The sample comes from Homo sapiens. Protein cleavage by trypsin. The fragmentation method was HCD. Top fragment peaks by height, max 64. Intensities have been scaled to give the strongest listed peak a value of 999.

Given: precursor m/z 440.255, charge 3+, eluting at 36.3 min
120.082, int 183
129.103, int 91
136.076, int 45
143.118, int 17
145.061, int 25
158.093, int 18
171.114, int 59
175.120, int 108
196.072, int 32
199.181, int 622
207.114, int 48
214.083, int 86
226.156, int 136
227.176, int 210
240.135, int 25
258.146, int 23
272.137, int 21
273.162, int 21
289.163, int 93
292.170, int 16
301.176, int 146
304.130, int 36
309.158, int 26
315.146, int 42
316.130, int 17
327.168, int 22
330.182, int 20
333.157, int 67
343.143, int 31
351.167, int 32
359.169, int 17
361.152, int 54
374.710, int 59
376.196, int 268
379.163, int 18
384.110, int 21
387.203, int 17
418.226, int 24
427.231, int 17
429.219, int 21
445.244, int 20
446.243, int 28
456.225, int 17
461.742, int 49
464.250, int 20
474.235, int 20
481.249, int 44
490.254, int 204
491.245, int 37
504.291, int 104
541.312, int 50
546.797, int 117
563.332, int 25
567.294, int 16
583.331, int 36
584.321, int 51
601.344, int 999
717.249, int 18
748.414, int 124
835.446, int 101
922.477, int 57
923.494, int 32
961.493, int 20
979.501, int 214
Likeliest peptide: ILIGSSFPKSGGR
Probability: 99%
Formula: C59H99N17O17
Calculated mass: 1317.7405 Da
Matched intensity: 81%
Bonds covered: 10 of 12
Measured neutral mass: 1317.743 Da
Peaks accounted for: 120.082 immonium F, 143.118 int(IG-CO), 145.061 int(GS), 158.093 y1-NH3, 171.114 int(IG), 175.120 y1, 199.181 a2, 226.156 int(PK), 227.176 b2, 240.135 int(IGS-H2O), 258.146 int(IGS), 272.137 y3-NH3, 289.163 y3, 292.170 y6-H2O^2, 301.176 y6^2, 359.169 y4-NH3, 374.710 y7^2, 376.196 y4, 379.163 int(GSSF), 418.226 y8^2, 427.231 int(PKSGG), 461.742 y9^2, 481.249 y10-H2O^2, 490.254 y10^2, 504.291 y5, 546.797 y11^2, 583.331 y6-H2O, 584.321 y6-NH3, 601.344 y6, 748.414 y7, 835.446 y8, 922.477 y9, 961.493 y10-H2O, 979.501 y10